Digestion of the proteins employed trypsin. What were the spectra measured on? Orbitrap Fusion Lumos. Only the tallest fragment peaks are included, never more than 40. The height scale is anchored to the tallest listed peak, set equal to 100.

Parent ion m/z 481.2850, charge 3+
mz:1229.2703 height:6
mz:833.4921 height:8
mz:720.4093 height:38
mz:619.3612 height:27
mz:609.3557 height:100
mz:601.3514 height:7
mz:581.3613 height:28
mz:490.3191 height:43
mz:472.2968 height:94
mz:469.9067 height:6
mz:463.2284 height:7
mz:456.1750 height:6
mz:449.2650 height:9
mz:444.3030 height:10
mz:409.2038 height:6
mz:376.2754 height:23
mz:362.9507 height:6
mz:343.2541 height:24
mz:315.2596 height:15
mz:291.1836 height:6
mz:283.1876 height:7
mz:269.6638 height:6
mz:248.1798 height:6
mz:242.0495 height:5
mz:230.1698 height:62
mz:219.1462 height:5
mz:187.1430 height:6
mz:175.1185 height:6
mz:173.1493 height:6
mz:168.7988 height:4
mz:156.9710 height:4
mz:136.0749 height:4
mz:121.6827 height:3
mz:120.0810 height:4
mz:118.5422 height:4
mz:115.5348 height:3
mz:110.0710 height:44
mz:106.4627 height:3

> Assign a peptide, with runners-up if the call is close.
[TMT6plex]-LEHLTENK[TMT6plex], probability 99%

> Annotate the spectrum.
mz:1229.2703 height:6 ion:none
mz:833.4921 height:8 ion:y5
mz:720.4093 height:38 ion:y4
mz:619.3612 height:27 ion:y3
mz:609.3557 height:100 ion:b3
mz:601.3514 height:7 ion:y3-H2O
mz:581.3613 height:28 ion:a3
mz:490.3191 height:43 ion:y2
mz:472.2968 height:94 ion:b2
mz:469.9067 height:6 ion:none
mz:463.2284 height:7 ion:none
mz:456.1750 height:6 ion:none
mz:449.2650 height:9 ion:none
mz:444.3030 height:10 ion:a2
mz:409.2038 height:6 ion:none
mz:376.2754 height:23 ion:y1
mz:362.9507 height:6 ion:none
mz:343.2541 height:24 ion:b1
mz:315.2596 height:15 ion:a1
mz:291.1836 height:6 ion:none
mz:283.1876 height:7 ion:none
mz:269.6638 height:6 ion:none
mz:248.1798 height:6 ion:none
mz:242.0495 height:5 ion:none
mz:230.1698 height:62 ion:whole tag
mz:219.1462 height:5 ion:none
mz:187.1430 height:6 ion:none
mz:175.1185 height:6 ion:none
mz:173.1493 height:6 ion:none
mz:168.7988 height:4 ion:none
mz:156.9710 height:4 ion:none
mz:136.0749 height:4 ion:none
mz:121.6827 height:3 ion:none
mz:120.0810 height:4 ion:none
mz:118.5422 height:4 ion:none
mz:115.5348 height:3 ion:none
mz:110.0710 height:44 ion:immonium H
mz:106.4627 height:3 ion:none

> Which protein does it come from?
Rho-associated protein kinase (ROCK1, A0A8C0RLW4), residues 755 to 762.